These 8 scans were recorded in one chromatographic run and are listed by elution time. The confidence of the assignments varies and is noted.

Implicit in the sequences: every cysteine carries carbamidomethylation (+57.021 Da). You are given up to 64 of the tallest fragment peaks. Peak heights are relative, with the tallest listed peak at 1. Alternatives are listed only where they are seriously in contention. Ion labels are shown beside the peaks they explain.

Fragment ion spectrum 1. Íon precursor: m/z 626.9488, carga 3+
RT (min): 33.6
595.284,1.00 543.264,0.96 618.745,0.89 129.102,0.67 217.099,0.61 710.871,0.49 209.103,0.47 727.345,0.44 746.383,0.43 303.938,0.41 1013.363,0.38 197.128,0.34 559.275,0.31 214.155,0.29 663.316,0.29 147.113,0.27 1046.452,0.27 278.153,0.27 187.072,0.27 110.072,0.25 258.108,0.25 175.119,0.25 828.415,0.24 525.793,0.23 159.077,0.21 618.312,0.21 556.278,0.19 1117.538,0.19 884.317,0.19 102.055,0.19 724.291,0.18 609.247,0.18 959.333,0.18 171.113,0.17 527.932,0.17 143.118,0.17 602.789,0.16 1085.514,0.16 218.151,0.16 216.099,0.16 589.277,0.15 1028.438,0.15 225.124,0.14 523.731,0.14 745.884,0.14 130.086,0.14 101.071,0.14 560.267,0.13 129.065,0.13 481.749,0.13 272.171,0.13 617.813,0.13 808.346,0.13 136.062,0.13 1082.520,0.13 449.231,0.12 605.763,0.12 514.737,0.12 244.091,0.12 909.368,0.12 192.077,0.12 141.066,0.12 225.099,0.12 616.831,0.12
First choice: unassigned

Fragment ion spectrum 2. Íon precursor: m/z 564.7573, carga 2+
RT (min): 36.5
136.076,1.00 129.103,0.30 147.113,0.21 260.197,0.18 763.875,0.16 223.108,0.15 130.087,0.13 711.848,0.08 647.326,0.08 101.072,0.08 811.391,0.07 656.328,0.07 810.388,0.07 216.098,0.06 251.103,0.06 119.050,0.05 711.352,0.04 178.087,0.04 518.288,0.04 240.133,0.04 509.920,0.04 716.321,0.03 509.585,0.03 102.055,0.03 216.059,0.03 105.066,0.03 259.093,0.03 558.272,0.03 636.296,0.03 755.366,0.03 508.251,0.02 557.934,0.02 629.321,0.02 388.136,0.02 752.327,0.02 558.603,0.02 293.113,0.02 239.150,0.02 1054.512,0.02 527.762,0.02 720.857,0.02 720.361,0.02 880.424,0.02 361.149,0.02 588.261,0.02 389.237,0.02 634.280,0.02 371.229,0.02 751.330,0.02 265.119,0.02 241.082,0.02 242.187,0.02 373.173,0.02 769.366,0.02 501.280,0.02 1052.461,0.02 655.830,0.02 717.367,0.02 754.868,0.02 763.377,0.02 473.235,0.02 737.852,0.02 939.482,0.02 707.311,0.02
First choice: no reliable match
Some peaks fit a peptide that may have been co-isolated: YSQKEDKYEEEIK (3+, m/z 563.60): y1 147.113, b2 251.103, y2 260.197, y3 389.237, b5 636.296, y5 647.326, b6 751.330, y6 810.388

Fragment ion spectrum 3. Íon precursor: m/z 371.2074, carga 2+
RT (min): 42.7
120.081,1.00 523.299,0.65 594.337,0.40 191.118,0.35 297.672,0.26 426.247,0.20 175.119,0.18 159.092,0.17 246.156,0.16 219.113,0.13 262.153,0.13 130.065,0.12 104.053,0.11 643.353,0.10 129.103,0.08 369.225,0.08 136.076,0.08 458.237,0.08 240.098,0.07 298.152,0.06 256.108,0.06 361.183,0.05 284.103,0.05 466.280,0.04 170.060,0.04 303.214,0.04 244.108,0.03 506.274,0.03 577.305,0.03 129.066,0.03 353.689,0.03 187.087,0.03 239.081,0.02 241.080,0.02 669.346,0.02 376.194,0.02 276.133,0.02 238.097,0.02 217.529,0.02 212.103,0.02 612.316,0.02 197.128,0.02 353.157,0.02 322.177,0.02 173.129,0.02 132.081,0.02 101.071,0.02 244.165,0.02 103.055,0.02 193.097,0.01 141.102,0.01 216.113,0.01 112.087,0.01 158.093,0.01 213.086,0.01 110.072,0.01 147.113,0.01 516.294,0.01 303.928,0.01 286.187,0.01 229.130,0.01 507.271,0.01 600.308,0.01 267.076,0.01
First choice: none found

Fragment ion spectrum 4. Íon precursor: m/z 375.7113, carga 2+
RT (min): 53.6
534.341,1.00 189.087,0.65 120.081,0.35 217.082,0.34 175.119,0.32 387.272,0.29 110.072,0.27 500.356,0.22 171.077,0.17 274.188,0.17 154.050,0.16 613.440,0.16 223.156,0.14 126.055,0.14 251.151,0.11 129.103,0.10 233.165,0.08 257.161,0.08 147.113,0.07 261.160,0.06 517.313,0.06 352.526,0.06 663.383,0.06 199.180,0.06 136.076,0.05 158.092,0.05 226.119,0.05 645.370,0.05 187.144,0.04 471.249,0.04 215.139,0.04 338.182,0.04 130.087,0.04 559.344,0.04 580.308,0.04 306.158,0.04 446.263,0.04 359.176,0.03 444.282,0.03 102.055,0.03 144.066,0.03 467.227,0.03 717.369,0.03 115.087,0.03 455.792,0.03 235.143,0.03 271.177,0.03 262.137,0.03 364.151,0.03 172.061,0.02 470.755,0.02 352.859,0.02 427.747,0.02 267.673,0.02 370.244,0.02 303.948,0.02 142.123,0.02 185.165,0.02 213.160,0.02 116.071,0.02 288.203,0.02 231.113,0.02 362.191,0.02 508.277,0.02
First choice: no peptide assigned

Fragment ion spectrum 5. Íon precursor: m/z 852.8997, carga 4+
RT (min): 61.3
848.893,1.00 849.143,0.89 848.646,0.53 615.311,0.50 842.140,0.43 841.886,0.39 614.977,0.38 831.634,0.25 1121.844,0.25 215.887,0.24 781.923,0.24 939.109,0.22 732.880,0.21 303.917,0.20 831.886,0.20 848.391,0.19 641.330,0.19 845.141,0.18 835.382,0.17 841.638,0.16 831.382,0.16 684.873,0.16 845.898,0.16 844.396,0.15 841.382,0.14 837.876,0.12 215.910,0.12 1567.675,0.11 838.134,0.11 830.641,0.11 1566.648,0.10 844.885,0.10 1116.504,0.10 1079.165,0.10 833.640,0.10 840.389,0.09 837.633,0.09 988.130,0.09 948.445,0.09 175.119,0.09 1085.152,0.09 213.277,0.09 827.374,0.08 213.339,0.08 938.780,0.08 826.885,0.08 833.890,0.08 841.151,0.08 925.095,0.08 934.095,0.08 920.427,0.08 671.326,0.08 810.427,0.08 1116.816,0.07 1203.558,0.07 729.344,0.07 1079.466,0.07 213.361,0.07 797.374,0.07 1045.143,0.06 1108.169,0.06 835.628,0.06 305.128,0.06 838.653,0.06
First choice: no reliable match

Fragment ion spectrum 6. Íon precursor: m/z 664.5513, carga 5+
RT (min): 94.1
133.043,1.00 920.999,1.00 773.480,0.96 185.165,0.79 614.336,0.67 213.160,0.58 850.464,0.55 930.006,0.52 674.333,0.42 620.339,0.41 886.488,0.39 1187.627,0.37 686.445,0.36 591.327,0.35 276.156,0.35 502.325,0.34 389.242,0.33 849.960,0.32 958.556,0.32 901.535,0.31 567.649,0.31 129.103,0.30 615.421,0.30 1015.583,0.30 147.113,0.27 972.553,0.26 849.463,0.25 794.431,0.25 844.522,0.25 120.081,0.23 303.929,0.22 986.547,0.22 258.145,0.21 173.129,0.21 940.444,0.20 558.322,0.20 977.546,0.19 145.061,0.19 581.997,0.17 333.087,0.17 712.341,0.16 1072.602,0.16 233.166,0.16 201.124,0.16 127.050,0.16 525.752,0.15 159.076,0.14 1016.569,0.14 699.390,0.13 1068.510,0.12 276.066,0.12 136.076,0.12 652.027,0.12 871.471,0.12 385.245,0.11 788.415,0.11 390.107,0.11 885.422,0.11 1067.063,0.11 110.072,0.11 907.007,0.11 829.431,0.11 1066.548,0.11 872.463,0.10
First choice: unknown

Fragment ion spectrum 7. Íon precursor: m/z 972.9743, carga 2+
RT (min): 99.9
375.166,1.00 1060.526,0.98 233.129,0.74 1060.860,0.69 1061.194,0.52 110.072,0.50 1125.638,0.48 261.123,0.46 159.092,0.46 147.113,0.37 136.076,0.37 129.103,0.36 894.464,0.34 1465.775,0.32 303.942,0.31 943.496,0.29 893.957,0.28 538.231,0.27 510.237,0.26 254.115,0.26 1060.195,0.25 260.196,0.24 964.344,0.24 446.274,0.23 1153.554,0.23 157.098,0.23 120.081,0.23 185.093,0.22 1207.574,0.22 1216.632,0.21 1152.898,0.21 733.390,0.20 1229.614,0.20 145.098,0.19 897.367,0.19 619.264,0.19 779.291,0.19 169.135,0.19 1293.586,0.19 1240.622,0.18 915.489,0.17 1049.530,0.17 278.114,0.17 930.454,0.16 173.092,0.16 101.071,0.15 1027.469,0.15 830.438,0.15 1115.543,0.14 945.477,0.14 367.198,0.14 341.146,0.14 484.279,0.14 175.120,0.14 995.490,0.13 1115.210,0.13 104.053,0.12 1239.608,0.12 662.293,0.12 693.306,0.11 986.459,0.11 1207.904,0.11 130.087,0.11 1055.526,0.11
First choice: no confident match

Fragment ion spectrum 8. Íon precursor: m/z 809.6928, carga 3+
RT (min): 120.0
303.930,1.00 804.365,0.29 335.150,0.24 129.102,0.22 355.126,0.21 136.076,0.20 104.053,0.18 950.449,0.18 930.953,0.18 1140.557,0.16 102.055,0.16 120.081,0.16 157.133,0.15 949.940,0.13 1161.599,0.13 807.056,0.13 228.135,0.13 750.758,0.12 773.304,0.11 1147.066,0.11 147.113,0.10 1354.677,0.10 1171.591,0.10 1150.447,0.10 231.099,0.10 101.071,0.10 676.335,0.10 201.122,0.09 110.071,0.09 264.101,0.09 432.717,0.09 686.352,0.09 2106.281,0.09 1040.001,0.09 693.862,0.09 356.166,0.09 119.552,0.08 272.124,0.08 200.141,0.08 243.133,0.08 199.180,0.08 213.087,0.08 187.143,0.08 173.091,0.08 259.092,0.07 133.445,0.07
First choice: unidentified

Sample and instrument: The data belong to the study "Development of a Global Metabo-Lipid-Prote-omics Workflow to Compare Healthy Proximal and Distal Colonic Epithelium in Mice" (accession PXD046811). Taxon: Mus musculus. Proteins were proteolysed with trypsin. The fragmentation method was HCD, and the measurements were made on Q Exactive HF-X.